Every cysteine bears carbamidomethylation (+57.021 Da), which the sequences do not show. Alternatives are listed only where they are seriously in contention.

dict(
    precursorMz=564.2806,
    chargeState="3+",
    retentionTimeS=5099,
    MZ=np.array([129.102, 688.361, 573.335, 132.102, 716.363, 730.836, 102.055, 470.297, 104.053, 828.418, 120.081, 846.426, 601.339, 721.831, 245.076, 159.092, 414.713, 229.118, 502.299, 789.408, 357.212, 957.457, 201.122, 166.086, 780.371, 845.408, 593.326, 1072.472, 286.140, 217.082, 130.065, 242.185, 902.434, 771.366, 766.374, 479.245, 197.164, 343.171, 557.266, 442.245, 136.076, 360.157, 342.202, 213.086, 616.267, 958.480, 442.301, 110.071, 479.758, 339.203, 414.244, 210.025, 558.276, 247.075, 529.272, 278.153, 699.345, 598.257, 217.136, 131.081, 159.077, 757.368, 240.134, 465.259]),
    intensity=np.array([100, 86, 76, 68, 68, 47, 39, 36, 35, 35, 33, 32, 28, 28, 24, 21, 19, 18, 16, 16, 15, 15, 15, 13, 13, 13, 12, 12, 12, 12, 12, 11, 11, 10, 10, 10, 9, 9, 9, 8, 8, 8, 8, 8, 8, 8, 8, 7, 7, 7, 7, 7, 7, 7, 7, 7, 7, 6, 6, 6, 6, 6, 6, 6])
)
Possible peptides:
1) KLDLMDEGTDARDVL [99%]
Molecular formula: C70H119N19O27S | Calculated mass: 1689.8244 Da | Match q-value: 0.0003 | Order taken from the database: K1-L2, R12-D13
Peak assignments:
132.102 y1 +L
502.299 y4 +RDV
573.335 y5 +A
688.361 y6 +D
789.408 y7 +T
846.426 y8 +G
242.185 b2 +KL
357.212 b3 +D
470.297 b4 +L
601.339 b5 +M
716.363 b6 +D
845.408 b7 +E
902.434 b8 +G
730.836 b13++
780.371 b14++ +V
828.418 y8-H2O
414.713 y8-H2O++
957.457 y9-H2O
339.203 b3-H2O
721.831 b13-H2O++
771.366 b14-H2O++
442.301 a4
558.276 precursor-H2O+++
131.081 internal GT-CO
159.077 internal GT
201.122 internal LD-CO
217.082 internal TD
229.118 internal LD
245.076 internal DE
247.075 internal MD
342.202 internal LDL
343.171 internal DAR
360.157 internal DLM
102.055 imm E
104.053 imm M

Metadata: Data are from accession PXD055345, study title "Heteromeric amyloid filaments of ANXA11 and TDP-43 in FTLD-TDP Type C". Organism(s): Homo sapiens. Recorded for this sample: material: prefrontal cortex, sarkosyl-insoluble filament extract; clinical group: FTLD-TDP type C; extract: sarkosyl-insoluble, chymotrypsin digest; fraction: 1. Digestion of the proteins employed chymotrypsin. Which instrument and fragmentation? Q Exactive Plus and HCD.